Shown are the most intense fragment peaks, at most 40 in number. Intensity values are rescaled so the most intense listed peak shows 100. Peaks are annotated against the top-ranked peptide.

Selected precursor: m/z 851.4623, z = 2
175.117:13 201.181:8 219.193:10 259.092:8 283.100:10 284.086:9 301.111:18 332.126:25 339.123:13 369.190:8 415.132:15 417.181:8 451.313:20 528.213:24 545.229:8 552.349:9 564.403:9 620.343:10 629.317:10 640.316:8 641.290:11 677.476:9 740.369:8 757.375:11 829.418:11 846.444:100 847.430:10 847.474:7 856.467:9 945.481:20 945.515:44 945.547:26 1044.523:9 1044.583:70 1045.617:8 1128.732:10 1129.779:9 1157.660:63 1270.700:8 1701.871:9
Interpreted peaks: [(175.117, "y_1 +R"), (620.343, "y_6"), (846.444, "y_8 +PE"), (945.515, "y_9 +V"), (1044.583, "y_10 +V"), (1157.660, "y_11 +L"), (301.111, "b_3 +QGD"), (545.229, "b_5 +ML"), (757.375, "b_7 +LV"), (856.467, "b_8 +V"), (829.418, "y_8-NH3"), (283.100, "b_3-H2O"), (284.086, "b_3-NH3"), (415.132, "b_4-NH3"), (528.213, "b_5-NH3"), (640.316, "b_6-H2O"), (641.290, "b_6-NH3"), (740.369, "b_7-NH3"), (417.181, "int(GDML)")]
Rank 1: QGDMLLVVPEGAFAVR
Probability correct: 90%
Modified residues: none; Theoretical neutral mass: 1700.8920 Da; Share of listed intensity explained: 65%; Order not shown by the fragments: Q1-D3, M4-L5, P9-E10, G11-V15

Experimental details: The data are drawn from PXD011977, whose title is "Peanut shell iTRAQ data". Material from Arachis hypogaea was analysed. Recorded for this sample: run type: fraction series; material: shell; extract: high-pH reversed-phase peptide fraction; itraq channels: mixed treatment conditions. enzyme=trypsin. Acquisition was done on TripleTOF 5600.